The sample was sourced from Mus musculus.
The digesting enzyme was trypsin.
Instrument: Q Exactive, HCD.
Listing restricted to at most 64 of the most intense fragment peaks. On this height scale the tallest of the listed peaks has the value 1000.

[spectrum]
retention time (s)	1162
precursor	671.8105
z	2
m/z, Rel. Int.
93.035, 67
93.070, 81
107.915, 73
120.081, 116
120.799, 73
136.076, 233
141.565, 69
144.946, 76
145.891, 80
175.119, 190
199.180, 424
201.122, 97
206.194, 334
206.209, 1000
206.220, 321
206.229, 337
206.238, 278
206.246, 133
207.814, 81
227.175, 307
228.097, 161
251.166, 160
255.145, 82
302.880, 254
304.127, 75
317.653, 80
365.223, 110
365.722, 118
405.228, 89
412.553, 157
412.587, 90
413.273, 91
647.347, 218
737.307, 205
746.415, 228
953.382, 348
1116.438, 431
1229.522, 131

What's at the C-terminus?
Arginine, i.e. R.

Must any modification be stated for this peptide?
Modified: yes (deamidation on Q5 and carbamidomethylation on C6).

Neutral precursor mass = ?
The expression (m/z − 1.00728) × 2 evaluates to 1341.606 Da.

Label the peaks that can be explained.
175.12 = y(1) +R, 405.23 = y(3) +VM, 737.31 = y(6) +C(+57.02)GD, 953.38 = y(8) +SQ(+0.98), 1116.44 = y(9) +Y, 1229.52 = y(10) +L, 227.18 = b(2) +IL, 199.18 = a(2), 136.08 = imm Y

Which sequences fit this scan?
ILYSQ(+0.98)C(+57.02)GDVMR (secure, 98%)